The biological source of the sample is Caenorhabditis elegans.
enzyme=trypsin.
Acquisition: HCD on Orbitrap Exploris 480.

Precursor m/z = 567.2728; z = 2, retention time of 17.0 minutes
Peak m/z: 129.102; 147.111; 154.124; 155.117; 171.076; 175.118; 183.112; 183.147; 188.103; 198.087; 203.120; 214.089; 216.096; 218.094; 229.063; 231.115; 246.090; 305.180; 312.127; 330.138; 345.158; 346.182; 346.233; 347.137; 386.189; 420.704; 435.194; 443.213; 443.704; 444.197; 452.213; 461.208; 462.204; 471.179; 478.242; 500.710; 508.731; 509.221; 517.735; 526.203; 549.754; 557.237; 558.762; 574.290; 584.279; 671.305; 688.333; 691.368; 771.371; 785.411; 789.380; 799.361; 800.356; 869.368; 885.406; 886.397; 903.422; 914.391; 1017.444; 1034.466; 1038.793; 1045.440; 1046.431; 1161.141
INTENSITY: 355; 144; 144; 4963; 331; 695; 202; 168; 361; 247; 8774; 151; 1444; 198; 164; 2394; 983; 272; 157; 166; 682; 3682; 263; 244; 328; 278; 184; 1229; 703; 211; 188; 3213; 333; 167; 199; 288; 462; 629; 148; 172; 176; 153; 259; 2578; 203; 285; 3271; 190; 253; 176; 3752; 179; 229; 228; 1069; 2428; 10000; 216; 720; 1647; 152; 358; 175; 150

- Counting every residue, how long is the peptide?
  Residues: 10.

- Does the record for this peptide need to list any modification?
  Negative.

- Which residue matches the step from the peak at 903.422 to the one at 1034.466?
  Gap: 131.044 | Match: methionine (M) | Residue mass: 131.040

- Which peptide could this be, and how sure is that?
  1. VMNTNIDGNR [99%]

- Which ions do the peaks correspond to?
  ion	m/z
y1+	175.118
internal NT-CO	188.103
internal NT-H2O	198.087
a2+	203.120
internal NT	216.096
internal MN-CO	218.094
b2+	231.115
internal MN	246.090
internal NTN-H2O	312.127
internal NTN	330.138
b3+	345.158
y3+	346.182
internal MNT	347.137
y7-H2O++	386.189
y8-H2O++	443.213
y8-NH3++	443.704
y8++	452.213
y4+	461.208
y9-H2O++	508.731
y9-NH3++	509.221
y9++	517.735
y5+	574.290
y6-NH3+	671.305
y6+	688.333
y7-H2O+	771.371
y7+	789.380
y8-H2O+	885.406
y8-NH3+	886.397
y8+	903.422
y9-NH3+	1017.444
y9+	1034.466

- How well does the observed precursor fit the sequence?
  Theory gives m/z 567.2720; the error is then +1.4 ppm.

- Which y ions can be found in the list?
  y1, y3, y4, y5, y6, y7, y8 and y9.

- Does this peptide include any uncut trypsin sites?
  No missed sites.

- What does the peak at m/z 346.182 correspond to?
  It is y3+ at m/z 346.182: the last 3 residues (GNR), charge 1+.